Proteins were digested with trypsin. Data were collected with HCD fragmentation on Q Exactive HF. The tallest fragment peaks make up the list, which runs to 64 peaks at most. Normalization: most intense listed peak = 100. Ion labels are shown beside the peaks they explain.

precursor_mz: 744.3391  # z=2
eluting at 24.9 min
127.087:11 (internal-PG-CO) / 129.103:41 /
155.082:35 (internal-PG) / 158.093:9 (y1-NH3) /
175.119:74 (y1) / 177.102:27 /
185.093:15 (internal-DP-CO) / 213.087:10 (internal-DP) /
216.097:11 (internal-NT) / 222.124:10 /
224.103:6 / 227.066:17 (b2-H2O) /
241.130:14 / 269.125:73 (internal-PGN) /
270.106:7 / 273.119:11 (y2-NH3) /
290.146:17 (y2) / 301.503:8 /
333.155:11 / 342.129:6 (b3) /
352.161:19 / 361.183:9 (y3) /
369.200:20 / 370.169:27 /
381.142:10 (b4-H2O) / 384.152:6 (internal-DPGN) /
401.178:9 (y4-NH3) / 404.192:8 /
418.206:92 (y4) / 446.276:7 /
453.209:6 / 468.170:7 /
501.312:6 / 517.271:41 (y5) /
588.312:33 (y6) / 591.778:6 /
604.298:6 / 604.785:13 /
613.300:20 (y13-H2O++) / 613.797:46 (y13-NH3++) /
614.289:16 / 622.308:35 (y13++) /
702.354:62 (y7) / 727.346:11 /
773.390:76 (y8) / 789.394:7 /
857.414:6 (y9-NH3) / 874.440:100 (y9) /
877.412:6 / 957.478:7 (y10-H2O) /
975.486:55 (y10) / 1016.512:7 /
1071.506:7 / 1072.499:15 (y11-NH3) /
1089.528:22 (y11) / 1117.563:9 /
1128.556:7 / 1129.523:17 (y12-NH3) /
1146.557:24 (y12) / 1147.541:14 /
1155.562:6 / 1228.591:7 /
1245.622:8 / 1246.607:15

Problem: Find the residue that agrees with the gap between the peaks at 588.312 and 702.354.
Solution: The peaks are 114.042 apart, matching asparagine (N) with residue mass 114.043.

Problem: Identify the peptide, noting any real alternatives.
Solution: (+42.01)-SDPGNTTANAVGADR - 99%

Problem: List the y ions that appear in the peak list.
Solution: y1, y2, y3, y4, y5, y6, y7, y8, y9, y10, y11, y12 and y13.

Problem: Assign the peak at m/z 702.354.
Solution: The identity of the m/z 702.354 peak is y7: the last 7 residues (NAVGADR), charge 1+.

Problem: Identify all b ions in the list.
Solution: b3.

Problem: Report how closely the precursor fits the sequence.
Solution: The error is -0.8 ppm, given a calculated m/z of 744.3397.